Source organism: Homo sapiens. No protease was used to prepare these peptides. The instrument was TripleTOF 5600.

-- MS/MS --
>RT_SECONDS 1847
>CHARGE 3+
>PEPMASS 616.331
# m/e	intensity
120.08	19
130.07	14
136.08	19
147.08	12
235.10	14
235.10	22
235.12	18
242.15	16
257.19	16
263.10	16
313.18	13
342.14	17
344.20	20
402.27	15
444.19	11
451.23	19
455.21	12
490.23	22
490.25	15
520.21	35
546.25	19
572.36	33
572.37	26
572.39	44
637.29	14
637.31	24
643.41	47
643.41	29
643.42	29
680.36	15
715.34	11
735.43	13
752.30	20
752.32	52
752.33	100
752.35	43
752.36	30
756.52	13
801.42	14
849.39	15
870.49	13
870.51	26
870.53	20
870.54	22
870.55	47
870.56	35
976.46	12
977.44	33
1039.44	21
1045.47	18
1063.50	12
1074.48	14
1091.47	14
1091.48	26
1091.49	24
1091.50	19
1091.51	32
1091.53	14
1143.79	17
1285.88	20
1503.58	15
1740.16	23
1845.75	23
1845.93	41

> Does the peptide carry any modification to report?
Negative.

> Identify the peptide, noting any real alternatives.
DFARFDPQGGLAGIAAIK
Chance of being right: 99%

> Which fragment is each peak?
235.10 a(2) | 242.15 int. GLA | 263.10 b(2) | 402.27 y(4) | 490.23 b(4) | 546.25 b(10)(2+) | 572.37 y(6) | 637.31 b(5) | 643.41 y(7) | 752.33 b(6) | 849.39 b(7) | 870.54 y(10) | 977.44 b(8) | 1063.50 a(10) | 1074.48 b(10)-NH3 | 1091.49 b(10)

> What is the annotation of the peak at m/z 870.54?
At m/z 870.54: y(10), corresponding to the last 10 residues (GGLAGIAAIK), charge 1+.